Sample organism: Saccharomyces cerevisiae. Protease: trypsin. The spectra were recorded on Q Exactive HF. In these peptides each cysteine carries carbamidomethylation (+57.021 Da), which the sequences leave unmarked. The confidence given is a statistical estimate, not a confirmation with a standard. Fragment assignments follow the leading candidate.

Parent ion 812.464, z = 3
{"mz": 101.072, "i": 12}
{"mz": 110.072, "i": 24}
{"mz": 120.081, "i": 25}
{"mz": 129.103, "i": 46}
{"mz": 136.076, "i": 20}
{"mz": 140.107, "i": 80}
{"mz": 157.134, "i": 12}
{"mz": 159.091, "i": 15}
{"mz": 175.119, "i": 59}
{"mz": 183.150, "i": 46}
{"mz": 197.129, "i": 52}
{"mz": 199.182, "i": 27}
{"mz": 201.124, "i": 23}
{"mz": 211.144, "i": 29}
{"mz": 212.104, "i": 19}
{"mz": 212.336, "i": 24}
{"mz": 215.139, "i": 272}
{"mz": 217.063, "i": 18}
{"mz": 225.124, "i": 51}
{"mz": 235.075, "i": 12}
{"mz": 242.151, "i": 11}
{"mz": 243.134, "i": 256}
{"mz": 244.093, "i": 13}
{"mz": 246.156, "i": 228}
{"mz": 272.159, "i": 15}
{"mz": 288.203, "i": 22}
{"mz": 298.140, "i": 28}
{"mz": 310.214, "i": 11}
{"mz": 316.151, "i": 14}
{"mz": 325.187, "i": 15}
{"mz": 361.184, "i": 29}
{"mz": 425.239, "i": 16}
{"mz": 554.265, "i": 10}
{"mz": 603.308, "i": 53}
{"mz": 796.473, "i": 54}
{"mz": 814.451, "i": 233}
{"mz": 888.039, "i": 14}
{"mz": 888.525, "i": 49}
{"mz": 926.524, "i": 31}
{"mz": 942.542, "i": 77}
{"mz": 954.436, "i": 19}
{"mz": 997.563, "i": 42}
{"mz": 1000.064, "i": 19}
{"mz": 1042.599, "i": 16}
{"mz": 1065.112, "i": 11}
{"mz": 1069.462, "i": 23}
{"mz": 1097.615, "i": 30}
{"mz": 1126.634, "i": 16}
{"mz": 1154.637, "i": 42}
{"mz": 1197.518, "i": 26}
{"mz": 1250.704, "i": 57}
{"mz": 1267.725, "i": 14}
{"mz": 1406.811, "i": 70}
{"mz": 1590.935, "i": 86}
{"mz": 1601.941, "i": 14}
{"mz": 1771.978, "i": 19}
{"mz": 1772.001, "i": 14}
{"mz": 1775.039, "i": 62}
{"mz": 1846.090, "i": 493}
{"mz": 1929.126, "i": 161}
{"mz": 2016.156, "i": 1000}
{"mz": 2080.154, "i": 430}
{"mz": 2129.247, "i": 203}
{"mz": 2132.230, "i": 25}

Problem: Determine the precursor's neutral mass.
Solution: Applying (m/z − 1.00728) × 3 yields 2434.370 Da.

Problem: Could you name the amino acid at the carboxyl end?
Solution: Arginine (R).

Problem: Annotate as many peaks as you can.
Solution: 175.119 = y1 | 183.150 = int(IP-CO) | 201.124 = int(IS) | 211.144 = int(IP) | 212.104 = int(PN) | 215.139 = a2 | 217.063 = int(SM[Oxidation]-H2O) | 225.124 = b2-H2O | 235.075 = int(SM[Oxidation]) | 243.134 = b2 | 246.156 = y2 | 325.187 = int(PNI) | 361.184 = y3 | 425.239 = b4-H2O | 603.308 = y5 | 888.039 = y14++ | 926.524 = y8 | 1250.704 = y11 | 1406.811 = y12 | 1590.935 = y13 | 1775.039 = y14 | 1846.090 = y15 | 1929.126 = b16-NH3 | 2016.156 = y17-CH4SO | 2080.154 = y17 | 2129.247 = y18-CH4SO

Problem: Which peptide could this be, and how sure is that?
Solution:
- ELISM[Oxidation]AK[Propionyl]K[Propionyl]RPNIIPIIEDAR [0.90]

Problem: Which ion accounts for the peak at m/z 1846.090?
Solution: m/z 1846.090 = y15; the last 15 residues (AKKRPNIIPIIEDAR), charge 1+.

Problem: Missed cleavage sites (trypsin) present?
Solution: There are none.

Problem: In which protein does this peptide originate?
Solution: rRNA 2'-O-methyltransferase fibrillarin (NOP1, P15646), residues 206 to 225.